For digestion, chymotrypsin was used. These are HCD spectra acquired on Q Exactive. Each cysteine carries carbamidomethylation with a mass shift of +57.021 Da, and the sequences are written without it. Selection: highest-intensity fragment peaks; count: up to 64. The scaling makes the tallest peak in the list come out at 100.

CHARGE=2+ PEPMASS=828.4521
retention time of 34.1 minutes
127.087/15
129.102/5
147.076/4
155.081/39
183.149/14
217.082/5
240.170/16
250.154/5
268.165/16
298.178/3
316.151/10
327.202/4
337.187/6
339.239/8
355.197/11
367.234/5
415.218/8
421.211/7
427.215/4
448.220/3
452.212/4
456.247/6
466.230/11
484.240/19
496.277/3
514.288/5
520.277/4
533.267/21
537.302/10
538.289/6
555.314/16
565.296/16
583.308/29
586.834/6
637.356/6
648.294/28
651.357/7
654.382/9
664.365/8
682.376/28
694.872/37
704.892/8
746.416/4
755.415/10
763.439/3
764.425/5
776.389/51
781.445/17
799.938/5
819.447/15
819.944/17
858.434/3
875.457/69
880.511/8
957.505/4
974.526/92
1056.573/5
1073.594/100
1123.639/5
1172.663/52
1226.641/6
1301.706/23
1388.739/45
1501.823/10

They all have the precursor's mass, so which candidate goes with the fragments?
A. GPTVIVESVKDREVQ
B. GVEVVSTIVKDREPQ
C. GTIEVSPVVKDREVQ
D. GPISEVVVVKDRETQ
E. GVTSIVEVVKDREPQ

GPISEVVVVKDRETQ, choice D.

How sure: confident, 99%
Peak identities:
  147.076 y1 +Q
  533.267 y4 +RET
  648.294 y5 +D
  776.389 y6 +K
  875.457 y7 +V
  974.526 y8 +V
  1073.594 y9 +V
  537.302 y9++
  1172.663 y10 +V
  586.834 y10++
  1301.706 y11 +E
  651.357 y11++
  1388.739 y12 +S
  694.872 y12++
  1501.823 y13 +I
  799.938 y14++ +P
  155.081 b2 +GP
  268.165 b3 +I
  355.197 b4 +S
  484.240 b5 +E
  583.308 b6 +V
  682.376 b7 +V
  781.445 b8 +V
  880.511 b9 +V
  1123.639 b11 +KD
  704.892 b13++ +RE
  755.415 b14++ +T
  858.434 y7-NH3
  957.505 y8-NH3
  1056.573 y9-NH3
  250.154 b3-H2O
  337.187 b4-H2O
  466.230 b5-H2O
  565.296 b6-H2O
  664.365 b7-H2O
  763.439 b8-H2O
  746.416 b14-H2O++
  127.087 a2
  240.170 a3
  327.202 a4
  456.247 a5
  555.314 a6
  654.382 a7
  819.447 precursor-H2O++
  819.944 precursor-NH3++
  217.082 int. SE
  298.178 int. PIS
  316.151 int. SEV
  415.218 int. SEVV
  427.215 int. PISE